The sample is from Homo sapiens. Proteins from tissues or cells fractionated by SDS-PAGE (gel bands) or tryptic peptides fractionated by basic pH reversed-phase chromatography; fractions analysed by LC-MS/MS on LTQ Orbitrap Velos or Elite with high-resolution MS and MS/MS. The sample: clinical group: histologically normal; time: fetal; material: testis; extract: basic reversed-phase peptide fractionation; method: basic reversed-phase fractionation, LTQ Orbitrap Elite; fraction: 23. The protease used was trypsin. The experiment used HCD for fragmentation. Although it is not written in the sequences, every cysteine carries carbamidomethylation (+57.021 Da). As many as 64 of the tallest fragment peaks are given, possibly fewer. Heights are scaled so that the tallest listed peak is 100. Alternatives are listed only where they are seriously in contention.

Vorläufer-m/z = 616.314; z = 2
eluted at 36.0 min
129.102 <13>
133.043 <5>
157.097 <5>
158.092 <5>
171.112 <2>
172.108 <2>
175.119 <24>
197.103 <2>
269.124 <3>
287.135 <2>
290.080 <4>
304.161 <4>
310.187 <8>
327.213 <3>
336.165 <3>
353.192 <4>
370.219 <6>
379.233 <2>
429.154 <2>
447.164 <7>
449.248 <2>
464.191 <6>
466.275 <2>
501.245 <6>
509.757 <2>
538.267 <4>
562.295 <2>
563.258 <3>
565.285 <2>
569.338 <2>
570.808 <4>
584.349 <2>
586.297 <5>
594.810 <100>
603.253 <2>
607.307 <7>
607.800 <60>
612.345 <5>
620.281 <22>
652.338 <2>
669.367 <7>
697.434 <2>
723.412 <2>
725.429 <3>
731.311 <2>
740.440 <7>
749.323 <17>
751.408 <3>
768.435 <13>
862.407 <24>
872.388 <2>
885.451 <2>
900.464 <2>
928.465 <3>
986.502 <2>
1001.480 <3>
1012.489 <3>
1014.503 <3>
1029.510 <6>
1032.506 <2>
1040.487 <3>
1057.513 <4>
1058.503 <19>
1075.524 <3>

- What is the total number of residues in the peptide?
  Length: 10 residues.

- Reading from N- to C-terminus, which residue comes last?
  Arginine, R.

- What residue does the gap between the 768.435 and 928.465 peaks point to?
  The step is 160.030; cysteine (C) with carbamidomethylation has residue mass 160.031 and matches it.

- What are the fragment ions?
  175.119 -> y1 +R | 304.161 -> y2 +E | 464.191 -> y3 +C | 563.258 -> y4 +V | 620.281 -> y5 +G | 749.323 -> y6 +E | 862.407 -> y7 +L | 509.757 -> y8^2 +R | 1075.524 -> y9 +G | 538.267 -> y9^2 | 157.097 -> b1 +[Carbamyl]-L | 370.219 -> b3 +GR | 612.345 -> b5 +LE | 669.367 -> b6 +G | 768.435 -> b7 +V | 928.465 -> b8 +C | 1057.513 -> b9 +E | 158.092 -> y1-NH3 | 287.135 -> y2-NH3 | 447.164 -> y3-NH3 | 603.253 -> y5-NH3 | 731.311 -> y6-H2O | 1001.480 -> y8-NH3 | 501.245 -> y8-NH3^2 | 1058.503 -> y9-NH3 | 353.192 -> b3-NH3 | 466.275 -> b4-NH3 | 652.338 -> b6-NH3 | 751.408 -> b7-NH3 | 1040.487 -> b9-NH3 | 129.102 -> a1 | 584.349 -> a5 | 740.440 -> a7 | 900.464 -> a8 | 1029.510 -> a9 | 607.307 -> precursor-H2O^2 | 607.800 -> precursor-NH3^2 | 290.080 -> internal CE | 327.213 -> internal GRL | 133.043 -> Imm-C(cam)

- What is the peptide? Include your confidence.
  [Carbamyl]-LGRLEGVCER
P(correct): 99%
Alternatives: -

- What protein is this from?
  EMILIN-1 (EMILIN1, Q9Y6C2), residues 727 to 736.

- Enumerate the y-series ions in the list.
  y1, y2, y3, y4, y5, y6, y7, y8 and y9.